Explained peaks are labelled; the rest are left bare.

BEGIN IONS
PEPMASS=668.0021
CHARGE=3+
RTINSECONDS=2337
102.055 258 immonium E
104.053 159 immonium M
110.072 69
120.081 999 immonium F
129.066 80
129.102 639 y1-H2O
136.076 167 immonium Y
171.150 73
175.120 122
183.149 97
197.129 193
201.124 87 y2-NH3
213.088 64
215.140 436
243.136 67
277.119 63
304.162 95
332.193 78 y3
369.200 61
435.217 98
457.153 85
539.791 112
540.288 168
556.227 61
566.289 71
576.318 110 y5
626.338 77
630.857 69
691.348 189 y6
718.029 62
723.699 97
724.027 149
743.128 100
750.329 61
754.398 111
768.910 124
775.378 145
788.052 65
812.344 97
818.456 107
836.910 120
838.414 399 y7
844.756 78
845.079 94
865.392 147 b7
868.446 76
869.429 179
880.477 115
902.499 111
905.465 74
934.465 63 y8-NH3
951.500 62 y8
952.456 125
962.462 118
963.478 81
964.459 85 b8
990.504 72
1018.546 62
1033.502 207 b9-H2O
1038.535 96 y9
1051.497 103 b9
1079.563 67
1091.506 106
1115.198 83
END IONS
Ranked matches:
1. LKEESYDVSIFDLMNAK (prob. 0.90)
Modified residues: none
Elemental formula: C89H140N20O30S
Error: +4.0 ppm
Bond coverage: 7 of 16
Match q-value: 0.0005
Measured neutral mass: 2000.984 Da

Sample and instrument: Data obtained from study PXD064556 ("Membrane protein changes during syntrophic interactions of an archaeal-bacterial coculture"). The study's record names Nitratidesulfovibrio vulgaris str. Hildenborough and Methanococcus maripaludis S2. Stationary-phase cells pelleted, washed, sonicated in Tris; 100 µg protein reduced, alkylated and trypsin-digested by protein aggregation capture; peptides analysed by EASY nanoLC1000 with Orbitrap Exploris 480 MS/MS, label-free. Sample conditions: treatment: monoculture; material: whole cells; medium: CCMA medium, anaerobic, 37 °C; time: stationary phase. Protease: trypsin. Data were collected with HCD fragmentation on Orbitrap Exploris 480.